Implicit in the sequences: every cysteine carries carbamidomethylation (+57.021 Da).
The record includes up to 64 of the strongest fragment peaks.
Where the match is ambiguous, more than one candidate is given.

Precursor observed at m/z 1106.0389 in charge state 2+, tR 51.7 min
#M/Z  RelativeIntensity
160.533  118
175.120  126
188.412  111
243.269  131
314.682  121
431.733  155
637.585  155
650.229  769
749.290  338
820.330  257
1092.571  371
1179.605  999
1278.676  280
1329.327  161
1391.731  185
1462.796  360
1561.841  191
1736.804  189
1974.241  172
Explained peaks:
175.120,y1
1092.571,y10
1179.605,y11
1278.676,y12
1391.731,y13
1462.796,y14
1561.841,y15
650.229,b6
749.290,b7
820.330,b8
Top candidate: CSAAN(-nh3)YVALVSPLSGTSFIDR
ID confidence: less likely, 35%
Could also be: something unlisted (more likely than not, 65%)
Measured neutral mass: 2210.063 Da

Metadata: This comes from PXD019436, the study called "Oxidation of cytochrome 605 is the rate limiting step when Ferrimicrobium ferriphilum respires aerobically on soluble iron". The sample was sourced from Ferrimicrobium acidiphilum DSM 19497. Sample conditions: strain: DSM 19497; material: cells. Enzyme used for proteolysis: trypsin. For these measurements the instrument was Orbitrap Fusion and fragmentation was done by HCD.